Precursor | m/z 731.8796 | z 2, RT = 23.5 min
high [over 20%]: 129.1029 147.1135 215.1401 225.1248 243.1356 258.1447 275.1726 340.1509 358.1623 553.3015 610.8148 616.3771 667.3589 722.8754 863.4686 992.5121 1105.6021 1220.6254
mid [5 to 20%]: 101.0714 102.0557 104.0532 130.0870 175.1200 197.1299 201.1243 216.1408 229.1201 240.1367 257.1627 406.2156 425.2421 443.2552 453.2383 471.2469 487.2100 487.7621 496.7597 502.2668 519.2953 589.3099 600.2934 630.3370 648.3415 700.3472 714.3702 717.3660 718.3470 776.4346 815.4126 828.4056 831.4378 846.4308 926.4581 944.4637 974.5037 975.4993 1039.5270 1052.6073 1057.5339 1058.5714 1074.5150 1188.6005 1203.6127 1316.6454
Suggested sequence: ELDIESKELMQK
Match confidence: very strong
Modifications: none; Calculated mass: 1461.7385 Da; Precursor mass error: +4.2 ppm; Source protein: Translation initiation factor IF-2 (infB, A0A1M6B4N7); Position in protein: 12-23; Neutral mass: 1461.745 Da
Annotated peaks:
* 147.1135 = y1 +K
* 275.1726 = y2 +Q
* 406.2156 = y3 +M
* 519.2953 = y4 +L
* 648.3415 = y5 +E
* 776.4346 = y6 +K
* 863.4686 = y7 +S
* 992.5121 = y8 +E
* 496.7597 = y8^2
* 1105.6021 = y9 +I
* 553.3015 = y9^2
* 1220.6254 = y10 +D
* 610.8148 = y10^2
* 667.3589 = y11^2 +L
* 243.1356 = b2 +EL
* 358.1623 = b3 +D
* 471.2469 = b4 +I
* 600.2934 = b5 +E
* 815.4126 = b7 +SK
* 944.4637 = b8 +E
* 1316.6454 = b11 +LMQ
* 129.1029 = y1-H2O
* 130.0870 = y1-NH3
* 257.1627 = y2-H2O
* 258.1447 = y2-NH3
* 502.2668 = y4-NH3
* 630.3370 = y5-H2O
* 974.5037 = y8-H2O
* 225.1248 = b2-H2O
* 340.1509 = b3-H2O
* 453.2383 = b4-H2O
* 926.4581 = b8-H2O
* 1039.5270 = b9-H2O
* 102.0557 = a1
* 215.1401 = a2
* 443.2552 = a4
* 722.8754 = precursor-H2O^2
* 201.1243 = int(LD-CO)
* 229.1201 = int(LD)
* 101.0714 = Imm-Q
* 104.0532 = Imm-M
* 216.1408 = a2 iso1
* 975.4993 = y8-H2O iso1

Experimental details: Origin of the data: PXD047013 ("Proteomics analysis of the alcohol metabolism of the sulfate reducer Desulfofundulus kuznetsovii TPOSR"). Material from Desulfofundulus sp. TPOSR was analysed. For digestion, trypsin was used. Acquisition: HCD on Orbitrap Exploris 480.